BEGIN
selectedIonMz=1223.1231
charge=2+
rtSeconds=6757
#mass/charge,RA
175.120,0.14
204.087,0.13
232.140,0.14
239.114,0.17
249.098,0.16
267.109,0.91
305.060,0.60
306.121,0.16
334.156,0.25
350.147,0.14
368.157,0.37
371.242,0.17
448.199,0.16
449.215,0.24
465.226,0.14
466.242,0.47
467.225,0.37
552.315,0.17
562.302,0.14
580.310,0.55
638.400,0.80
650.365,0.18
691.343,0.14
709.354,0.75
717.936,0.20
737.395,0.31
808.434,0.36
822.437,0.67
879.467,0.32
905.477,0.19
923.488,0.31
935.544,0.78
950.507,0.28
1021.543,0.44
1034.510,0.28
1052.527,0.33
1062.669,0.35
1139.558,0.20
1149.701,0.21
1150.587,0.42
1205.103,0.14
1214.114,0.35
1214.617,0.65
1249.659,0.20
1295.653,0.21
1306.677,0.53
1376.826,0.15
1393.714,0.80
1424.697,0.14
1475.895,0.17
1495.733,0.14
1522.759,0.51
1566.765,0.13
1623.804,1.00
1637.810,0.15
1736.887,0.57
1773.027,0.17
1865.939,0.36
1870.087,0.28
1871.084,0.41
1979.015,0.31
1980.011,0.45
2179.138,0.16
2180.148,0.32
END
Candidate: HETVLELTESGVEAAAASAISFGR (prob. 0.99)
Elemental formula: C105H169N29O38; Precursor error: +5.4 ppm; Share of listed intensity explained: 75%; Bond coverage: 20 of 23; Taxon: Mus musculus; Observed mass: 2444.232 Da; Order taken from the database: H1-E2, A19-I20, S21-F22
Peak identities: 175.120 y1 | 232.140 y2 | 239.114 a2 | 249.098 b2-H2O | 267.109 b2 | 350.147 b3-H2O | 368.157 b3 | 449.215 b4-H2O | 466.242 y4 | 467.225 b4 | 552.315 a5 | 562.302 b5-H2O | 580.310 b5 | 650.365 y6 | 691.343 b6-H2O | 709.354 b6 | 737.395 y7 | 808.434 y8 | 822.437 b7 | 879.467 y9 | 905.477 b8-H2O | 923.488 b8 | 950.507 y10 | 1021.543 y11 | 1034.510 b9-H2O | 1052.527 b9 | 1139.558 b10 | 1150.587 y12 | 1214.114 precursor-H2O^2 | 1214.617 precursor-NH3^2 | 1249.659 y13 | 1295.653 b12 | 1306.677 y14 | 1393.714 y15 | 1424.697 b13 | 1495.733 b14 | 1522.759 y16 | 1566.765 b15 | 1623.804 y17 | 1637.810 b16 | 1736.887 y18 | 1865.939 y19 | 1979.015 y20 | 1980.011 b20 | 2179.138 y22 | 2180.148 y22+i

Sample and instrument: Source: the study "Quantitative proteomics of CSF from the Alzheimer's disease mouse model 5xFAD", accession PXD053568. The specimen is from Mus musculus. Digestion protease: trypsin. How were the spectra acquired? On Q Exactive HF, using HCD.